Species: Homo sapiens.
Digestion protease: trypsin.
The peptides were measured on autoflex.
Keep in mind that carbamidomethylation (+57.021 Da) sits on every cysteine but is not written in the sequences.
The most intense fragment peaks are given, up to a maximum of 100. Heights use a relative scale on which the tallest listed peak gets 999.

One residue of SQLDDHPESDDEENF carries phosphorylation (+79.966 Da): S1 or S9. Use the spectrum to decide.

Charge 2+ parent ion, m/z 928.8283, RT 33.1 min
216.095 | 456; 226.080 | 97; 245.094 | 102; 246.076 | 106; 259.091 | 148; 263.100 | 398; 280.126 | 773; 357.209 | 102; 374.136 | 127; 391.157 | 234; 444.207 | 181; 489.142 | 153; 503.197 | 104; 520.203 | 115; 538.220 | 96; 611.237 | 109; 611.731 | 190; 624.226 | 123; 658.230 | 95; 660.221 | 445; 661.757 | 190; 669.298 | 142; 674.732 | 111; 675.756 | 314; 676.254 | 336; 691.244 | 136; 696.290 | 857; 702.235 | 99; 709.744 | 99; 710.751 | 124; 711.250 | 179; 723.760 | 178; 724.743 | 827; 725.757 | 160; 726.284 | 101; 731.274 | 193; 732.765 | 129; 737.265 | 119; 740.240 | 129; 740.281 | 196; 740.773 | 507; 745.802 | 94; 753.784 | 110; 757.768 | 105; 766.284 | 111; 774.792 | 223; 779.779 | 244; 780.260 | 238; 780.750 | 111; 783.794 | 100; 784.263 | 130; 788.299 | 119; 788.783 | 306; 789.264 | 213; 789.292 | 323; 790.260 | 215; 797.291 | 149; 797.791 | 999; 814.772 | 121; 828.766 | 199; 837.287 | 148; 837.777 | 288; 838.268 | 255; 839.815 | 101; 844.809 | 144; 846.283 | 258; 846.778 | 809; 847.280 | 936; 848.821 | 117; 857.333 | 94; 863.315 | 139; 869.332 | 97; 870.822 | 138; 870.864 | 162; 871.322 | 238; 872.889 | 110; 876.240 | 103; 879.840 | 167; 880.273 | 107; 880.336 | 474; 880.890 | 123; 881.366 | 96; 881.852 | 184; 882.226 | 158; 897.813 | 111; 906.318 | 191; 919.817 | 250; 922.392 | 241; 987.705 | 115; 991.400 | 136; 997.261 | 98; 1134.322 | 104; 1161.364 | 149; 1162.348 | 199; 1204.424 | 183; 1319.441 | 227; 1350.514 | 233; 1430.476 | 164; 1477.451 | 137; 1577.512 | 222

The modification is located at S9, i.e. SQLDDHPES[Phospho]DDEENF. The evidence from b2 at 216.095, b6 at 696.290 and b8 at 922.392 fits S9 and not S1.

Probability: 99%
Assigned peaks: 216.095 is b2, 263.100 is y2-NH3, 280.126 is y2, 391.157 is y3-H2O, 444.207 is b4, 489.142 is int. DDEE, 520.203 is y4-H2O, 538.220 is y4, 611.237 is b11-H3PO4^2+, 658.230 is y11-H3PO4^2+, 660.221 is b11^2+, 675.756 is b12-H3PO4^2+, 676.254 is b12-H3PO4^2+ 13C, 696.290 is b6, 724.743 is b12^2+, 740.281 is b13-H3PO4^2+, 780.260 is b13-H2O^2+, 780.750 is b13-NH3^2+, 789.264 is b13^2+, 797.291 is b14-H3PO4^2+, 837.287 is y7-H3PO4, 837.777 is b14-NH3^2+, 846.283 is b14^2+, 879.840 is parent-H3PO4^2+, 919.817 is parent-H2O^2+, 922.392 is b8, 991.400 is b9-H3PO4, 1161.364 is y9, 1204.424 is b10, 1319.441 is b11, 1350.514 is b12-H3PO4, 1430.476 is b12-H2O, 1577.512 is b13